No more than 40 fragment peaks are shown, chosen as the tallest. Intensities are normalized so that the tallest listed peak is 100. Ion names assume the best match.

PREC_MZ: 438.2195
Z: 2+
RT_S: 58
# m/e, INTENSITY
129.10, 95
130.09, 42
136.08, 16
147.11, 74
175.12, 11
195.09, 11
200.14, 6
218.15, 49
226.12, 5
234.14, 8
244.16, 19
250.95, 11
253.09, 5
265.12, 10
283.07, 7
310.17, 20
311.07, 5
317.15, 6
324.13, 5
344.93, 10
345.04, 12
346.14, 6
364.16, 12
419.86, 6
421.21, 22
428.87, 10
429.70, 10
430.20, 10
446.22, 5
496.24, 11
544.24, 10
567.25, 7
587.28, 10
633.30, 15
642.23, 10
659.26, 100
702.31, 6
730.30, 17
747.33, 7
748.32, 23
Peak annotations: y1-18 (129.10), y1-17 (130.09), imm Y (136.08), y1 (147.11), b2 (200.14), precursor-17^2 (429.70), y6 (747.33)
Match: KAYNDHK
Confidence: 90%
Calculated mass: 874.4297 Da; Explained intensity: 34%; Protein match: Nebulin (Neb, A0A571BF58); Precursor neutral mass: 874.424 Da; Stretches of unproven order: Y3-H6

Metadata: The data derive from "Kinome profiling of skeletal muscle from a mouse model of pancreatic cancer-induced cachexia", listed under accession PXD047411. The sample was taken from Mus musculus. Digestion protease: trypsin. Setup: Q Exactive HF, HCD.